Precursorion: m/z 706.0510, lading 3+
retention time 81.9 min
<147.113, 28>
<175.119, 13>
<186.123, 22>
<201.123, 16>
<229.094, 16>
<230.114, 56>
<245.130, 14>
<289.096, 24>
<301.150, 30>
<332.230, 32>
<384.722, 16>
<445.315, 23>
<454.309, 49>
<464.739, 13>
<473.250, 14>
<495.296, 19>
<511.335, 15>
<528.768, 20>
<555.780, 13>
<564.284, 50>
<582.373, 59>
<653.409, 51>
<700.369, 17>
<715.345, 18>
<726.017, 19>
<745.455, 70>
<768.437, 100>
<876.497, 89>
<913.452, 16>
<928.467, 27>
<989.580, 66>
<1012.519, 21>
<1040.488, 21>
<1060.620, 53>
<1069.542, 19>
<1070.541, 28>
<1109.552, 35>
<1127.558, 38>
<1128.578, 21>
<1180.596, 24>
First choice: RLAIGAADC(cam)QALMSNVIGKK
Chance of being right: 0.99
Modified residues: carbamidomethylation on C9
Calculated monoisotopic mass: 2115.1293 Da
Matched intensity: 75%
Bonds covered: 13 of 19
Organism: Nematostella vectensis
Peak identities:
y1 147.113
int(GK) 186.123
int(LM) 245.130
int(C(cam)Q) 289.096
int(SNV) 301.150
y3 332.230
b8 2+ 384.722
y4 445.315
b4 454.309
b9 2+ 464.739
y9 2+ 495.296
b5 511.335
b10 2+ 528.768
b11 2+ 564.284
b6 582.373
b7 653.409
precursor-NH3 3+ 700.369
y7 745.455
b8 768.437
y8 876.497
b9 928.467
y9 989.580
y10 1060.620
b11-H2O 1109.552
b11 1127.558

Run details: The sample was prepared from Nematostella vectensis. Enzymatic digestion was performed using trypsin. Fragmentation by HCD; spectra measured on Q Exactive.